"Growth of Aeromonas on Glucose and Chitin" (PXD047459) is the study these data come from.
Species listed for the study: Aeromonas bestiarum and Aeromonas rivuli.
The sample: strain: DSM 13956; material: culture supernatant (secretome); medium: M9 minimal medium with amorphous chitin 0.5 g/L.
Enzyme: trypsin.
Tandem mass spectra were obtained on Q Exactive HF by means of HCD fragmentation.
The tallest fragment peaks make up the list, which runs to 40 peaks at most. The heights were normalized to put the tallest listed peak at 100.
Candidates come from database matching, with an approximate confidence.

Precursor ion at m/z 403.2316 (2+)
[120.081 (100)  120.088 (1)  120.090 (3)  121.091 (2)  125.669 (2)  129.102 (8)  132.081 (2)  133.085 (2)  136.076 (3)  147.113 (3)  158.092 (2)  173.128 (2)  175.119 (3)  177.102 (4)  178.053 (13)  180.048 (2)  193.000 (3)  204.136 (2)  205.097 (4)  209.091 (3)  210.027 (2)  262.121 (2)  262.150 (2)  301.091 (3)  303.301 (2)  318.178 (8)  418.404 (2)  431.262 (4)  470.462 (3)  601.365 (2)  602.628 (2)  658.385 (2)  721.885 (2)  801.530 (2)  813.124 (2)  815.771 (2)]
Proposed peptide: FGGLLGGGK
Estimated probability: 0.99
Chemical formula: C37H60N10O10; Theoretical neutral mass: 804.4494 Da; Backbone bonds with an ion: 7 of 8; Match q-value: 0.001; Measured neutral mass: 804.449 Da; Residues the ladder does not order: none
Annotation:
[120.081 (100) [F immonium]  120.088 (1) [?]  120.090 (3) [?]  121.091 (2) [?]  125.669 (2) [?]  129.102 (8) [y1-H2O]  132.081 (2) [?]  133.085 (2) [?]  136.076 (3) [?]  147.113 (3) [y1]  158.092 (2) [?]  173.128 (2) [?]  175.119 (3) [?]  177.102 (4) [a2]  178.053 (13) [?]  180.048 (2) [?]  193.000 (3) [?]  204.136 (2) [y2]  205.097 (4) [b2]  209.091 (3) [?]  210.027 (2) [?]  262.121 (2) [b3]  262.150 (2) [?]  301.091 (3) [?]  303.301 (2) [?]  318.178 (8) [y4]  418.404 (2) [?]  431.262 (4) [y5]  470.462 (3) [?]  601.365 (2) [y7]  602.628 (2) [?]  658.385 (2) [y8]  721.885 (2) [?]  801.530 (2) [?]  813.124 (2) [?]  815.771 (2) [?]]